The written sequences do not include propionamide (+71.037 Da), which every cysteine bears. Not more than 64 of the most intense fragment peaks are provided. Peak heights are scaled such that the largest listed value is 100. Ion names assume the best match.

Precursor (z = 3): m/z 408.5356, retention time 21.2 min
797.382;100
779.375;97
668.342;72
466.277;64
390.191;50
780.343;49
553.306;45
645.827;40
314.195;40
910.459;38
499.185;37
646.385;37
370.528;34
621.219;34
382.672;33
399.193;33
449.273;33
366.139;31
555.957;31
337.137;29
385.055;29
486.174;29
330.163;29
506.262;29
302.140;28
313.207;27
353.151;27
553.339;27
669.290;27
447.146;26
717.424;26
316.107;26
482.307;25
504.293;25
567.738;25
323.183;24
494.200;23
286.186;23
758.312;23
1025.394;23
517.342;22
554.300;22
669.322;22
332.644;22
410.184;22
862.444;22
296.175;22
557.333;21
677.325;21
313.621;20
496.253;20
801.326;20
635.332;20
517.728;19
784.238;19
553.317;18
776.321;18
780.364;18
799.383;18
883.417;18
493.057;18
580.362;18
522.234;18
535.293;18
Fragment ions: 466.277 is y3; 553.306 is y4; 668.342 is y5; 797.382 is y6; 399.193 is y6++; 910.459 is y7; 506.262 is y8++; 758.312 is b7; 286.186 is y2-NH3; 535.293 is y4-H2O; 779.375 is y6-H2O; 780.343 is y6-NH3; 390.191 is y6-H2O++; 522.234 is int DSYR
Peptide matches:
#1 DPTIEDSYRK	confident, 99%
PTMs: none
Chemical formula: C52H82N14O20
Calculated mass: 1222.5830 Da
Precursor error: +1.6 ppm
Bond coverage: 6 of 9
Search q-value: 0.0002
Measured neutral mass: 1222.585 Da

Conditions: Species: Homo sapiens. For digestion, trypsin was used. Which instrument? timsTOF Pro.